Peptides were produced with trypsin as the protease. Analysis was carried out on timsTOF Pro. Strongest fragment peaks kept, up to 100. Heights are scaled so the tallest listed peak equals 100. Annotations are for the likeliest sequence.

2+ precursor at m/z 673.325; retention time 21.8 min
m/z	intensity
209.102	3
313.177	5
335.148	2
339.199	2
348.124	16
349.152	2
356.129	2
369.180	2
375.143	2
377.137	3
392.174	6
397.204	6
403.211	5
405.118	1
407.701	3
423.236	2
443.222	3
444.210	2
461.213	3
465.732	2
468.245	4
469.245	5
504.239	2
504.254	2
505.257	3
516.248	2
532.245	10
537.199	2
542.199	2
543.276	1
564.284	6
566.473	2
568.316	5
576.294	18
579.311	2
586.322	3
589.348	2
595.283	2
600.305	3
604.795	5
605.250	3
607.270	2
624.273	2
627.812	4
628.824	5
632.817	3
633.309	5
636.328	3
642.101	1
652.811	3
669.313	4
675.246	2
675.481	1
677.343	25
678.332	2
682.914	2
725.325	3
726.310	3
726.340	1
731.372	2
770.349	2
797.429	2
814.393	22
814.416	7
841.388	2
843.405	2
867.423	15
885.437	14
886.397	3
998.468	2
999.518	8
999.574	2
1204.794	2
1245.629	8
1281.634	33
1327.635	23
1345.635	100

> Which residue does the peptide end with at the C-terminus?
R, arginine.

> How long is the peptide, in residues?
Its length is 12 residues.

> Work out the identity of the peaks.
y2 (335.148) | b3 (348.124) | y3-NH3 (375.143) | y3 (392.174) | y7^2 (407.701) | internal LAHT (423.236) | y8^2 (443.222) | b4 (461.213) | b5-CH4SO (468.245) | a5 (504.254) | y4 (505.257) | b5 (532.245) | y10^2 (564.284) | y5 (576.294) | b6 (669.313) | y6 (677.343) | b7 (770.349) | y7 (814.393) | b8 (841.388) | y8-H2O (867.423) | y8 (885.437) | p (1345.635)

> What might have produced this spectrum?
M[+15.9949]AELAHTALGC[+57.0215]R [0.99]